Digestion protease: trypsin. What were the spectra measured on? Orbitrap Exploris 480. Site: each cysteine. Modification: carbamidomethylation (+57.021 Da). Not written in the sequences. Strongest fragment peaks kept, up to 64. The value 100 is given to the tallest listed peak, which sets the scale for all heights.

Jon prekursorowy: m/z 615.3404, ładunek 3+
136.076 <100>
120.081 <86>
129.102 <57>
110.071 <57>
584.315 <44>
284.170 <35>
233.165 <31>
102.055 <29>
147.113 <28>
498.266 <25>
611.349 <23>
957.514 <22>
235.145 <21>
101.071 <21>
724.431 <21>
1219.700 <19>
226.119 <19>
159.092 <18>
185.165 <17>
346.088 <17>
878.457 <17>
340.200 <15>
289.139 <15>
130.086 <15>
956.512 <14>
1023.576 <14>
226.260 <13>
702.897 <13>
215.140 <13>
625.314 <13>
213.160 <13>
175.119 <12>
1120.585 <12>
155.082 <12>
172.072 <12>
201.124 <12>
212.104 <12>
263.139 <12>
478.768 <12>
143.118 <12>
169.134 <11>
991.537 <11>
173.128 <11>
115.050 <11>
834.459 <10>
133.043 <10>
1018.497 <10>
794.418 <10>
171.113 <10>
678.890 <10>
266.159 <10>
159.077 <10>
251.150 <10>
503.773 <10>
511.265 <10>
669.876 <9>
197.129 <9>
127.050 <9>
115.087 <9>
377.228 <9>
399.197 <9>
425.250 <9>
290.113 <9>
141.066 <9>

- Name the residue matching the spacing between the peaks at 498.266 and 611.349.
  The match is leucine or isoleucine (L/I): gap 113.083, residue mass 113.084.

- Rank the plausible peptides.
  GGPYLHPVGLELLVDHK, 0.99

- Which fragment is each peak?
  136.076: Imm-Y, 129.102: y1-H2O, 110.071: Imm-H, 284.170: y2, 102.055: Imm-E, 147.113: y1, 498.266: y4, 611.349: y5, 724.431: y6, 1219.700: y11, 878.457: b9, 130.086: y1-NH3, 1023.576: y9, 625.314: b6, 1120.585: b11, 212.104: b3, 991.537: b10, 115.050: b2, 678.890: y12^2+, 503.773: y9-NH3^2+, 511.265: PYLH internal, 669.876: y12-H2O^2+, 399.197: y3

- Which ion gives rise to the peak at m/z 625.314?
  The signal at m/z 625.314 is annotated b6: the first 6 residues (GGPYLH), charge 1+.

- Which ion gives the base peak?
  The m/z 136.076 peak is Imm-Y, meaning the immonium ion of tyrosine.

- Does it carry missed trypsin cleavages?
  No site was missed.